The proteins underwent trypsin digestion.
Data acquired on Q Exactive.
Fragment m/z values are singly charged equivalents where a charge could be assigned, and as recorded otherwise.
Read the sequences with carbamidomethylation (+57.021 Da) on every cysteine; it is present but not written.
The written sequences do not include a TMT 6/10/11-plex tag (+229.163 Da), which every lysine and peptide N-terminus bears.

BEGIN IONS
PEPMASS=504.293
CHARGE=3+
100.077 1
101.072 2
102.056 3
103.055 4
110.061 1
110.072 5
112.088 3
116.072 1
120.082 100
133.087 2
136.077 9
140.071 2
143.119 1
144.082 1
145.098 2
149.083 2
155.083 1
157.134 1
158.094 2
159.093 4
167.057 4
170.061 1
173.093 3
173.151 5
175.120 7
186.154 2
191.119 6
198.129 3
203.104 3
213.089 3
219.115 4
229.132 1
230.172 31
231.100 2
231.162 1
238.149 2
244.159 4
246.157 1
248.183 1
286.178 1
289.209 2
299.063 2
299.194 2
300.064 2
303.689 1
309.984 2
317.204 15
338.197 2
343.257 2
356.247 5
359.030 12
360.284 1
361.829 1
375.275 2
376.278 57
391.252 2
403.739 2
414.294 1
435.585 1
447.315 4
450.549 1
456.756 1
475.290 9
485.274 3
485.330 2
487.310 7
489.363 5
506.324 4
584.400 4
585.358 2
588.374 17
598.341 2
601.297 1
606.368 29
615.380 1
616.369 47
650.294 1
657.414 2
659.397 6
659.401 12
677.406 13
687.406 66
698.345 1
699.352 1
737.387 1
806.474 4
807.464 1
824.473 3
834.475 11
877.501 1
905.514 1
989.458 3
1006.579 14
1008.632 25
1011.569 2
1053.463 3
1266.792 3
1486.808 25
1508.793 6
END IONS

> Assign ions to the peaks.
y(1)+ +K (376.28), y(3)+ +TE (606.37), y(3)++ (303.69), y(4)+ +A (677.41), y(5)+ +F (824.47), b(1)+ +S (317.20), b(3)+ +WL (616.37), b(4)+ +A (687.41), b(5)+ +F (834.48), b(6)+ +A (905.51), y(2)-H2O+ (487.31), y(2)-H2O++ (244.16), y(4)-H2O+ (659.40), y(5)-H2O++ (403.74), y(6)-H2O+ (877.50), b(2)-H2O+ (485.27), a(1)+ (289.21), a(2)+ (475.29), a(3)+ (588.37), a(5)+ (806.47), int(AT-CO) (145.10), int(AT-H2O) (155.08), int(AT) (173.09), int(AF-CO) (191.12), int(TE-CO) (203.10), int(TE-H2O) (213.09), int(AF) (219.12), int(TE) (231.10), Imm-E (102.06), Imm-F (120.08), Imm-W (159.09), cleaved tag (230.17)

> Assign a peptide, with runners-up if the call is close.
  SWLAFATEK, probability 0.99

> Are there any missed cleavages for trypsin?
Missed cleavages: none.

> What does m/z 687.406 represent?
At m/z 687.406: b(4)+, corresponding to the first 4 residues (SWLA), charge 1+.

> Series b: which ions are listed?
b1, b3, b4, b5 and b6.

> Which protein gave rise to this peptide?
5-methyltetrahydropteroyltriglutamate--homocysteine methyltransferase (metE, Q0K0V6), residues 342 to 350.